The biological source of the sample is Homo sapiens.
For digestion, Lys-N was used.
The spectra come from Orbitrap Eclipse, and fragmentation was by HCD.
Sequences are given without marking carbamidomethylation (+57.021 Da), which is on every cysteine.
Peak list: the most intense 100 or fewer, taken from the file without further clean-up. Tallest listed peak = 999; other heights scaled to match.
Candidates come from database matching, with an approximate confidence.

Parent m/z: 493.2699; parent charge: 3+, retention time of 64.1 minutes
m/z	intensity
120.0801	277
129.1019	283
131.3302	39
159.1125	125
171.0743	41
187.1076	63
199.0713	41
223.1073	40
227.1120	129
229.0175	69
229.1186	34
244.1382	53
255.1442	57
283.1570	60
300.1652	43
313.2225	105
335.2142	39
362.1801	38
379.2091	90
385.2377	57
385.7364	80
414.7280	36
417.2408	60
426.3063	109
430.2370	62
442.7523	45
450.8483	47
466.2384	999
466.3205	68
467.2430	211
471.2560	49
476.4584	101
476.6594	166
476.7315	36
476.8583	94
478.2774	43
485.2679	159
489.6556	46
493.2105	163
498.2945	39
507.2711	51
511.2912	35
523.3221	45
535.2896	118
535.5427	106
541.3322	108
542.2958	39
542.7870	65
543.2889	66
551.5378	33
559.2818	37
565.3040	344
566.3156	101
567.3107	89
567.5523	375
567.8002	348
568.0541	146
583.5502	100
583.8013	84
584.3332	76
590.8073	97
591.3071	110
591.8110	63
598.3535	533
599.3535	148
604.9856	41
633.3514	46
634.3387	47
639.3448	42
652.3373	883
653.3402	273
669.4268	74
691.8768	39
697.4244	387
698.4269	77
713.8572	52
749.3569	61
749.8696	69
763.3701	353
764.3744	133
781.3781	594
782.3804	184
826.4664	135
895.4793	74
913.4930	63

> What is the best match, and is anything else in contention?
KAIIDGVESVSRFG
Match confidence: very high, 99%
Other contenders: none

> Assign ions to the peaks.
immonium F 120.0801 | internal SV-28 159.1125 | internal SV 187.1076 | y2 223.1073 | internal ID 229.1186 | internal SR 244.1382 | y5^2+ 283.1570 | b3 313.2225 | y3-17 362.1801 | y3 379.2091 | b4 426.3063 | internal SVSR 430.2370 | y4 466.2384 | y4 isotope 467.2430 | b5-18 523.3221 | b5 541.3322 | y5 565.3040 | b6 598.3535 | b6 isotope 599.3535 | y6 652.3373 | y6 isotope 653.3402 | a7 669.4268 | b7 697.4244 | b7 isotope 698.4269 | y7-18 763.3701 | y7-18 isotope 764.3744 | y7 781.3781 | y7 isotope 782.3804 | b8 826.4664 | b9-18 895.4793 | b9 913.4930

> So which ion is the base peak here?
The peak at m/z 466.2384 is assigned to y4, which represents the last 4 residues (SRFG), charge 1+.

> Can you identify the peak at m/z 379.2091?
m/z 379.2091 is labelled y3, which refers to the last 3 residues (RFG), charge 1+.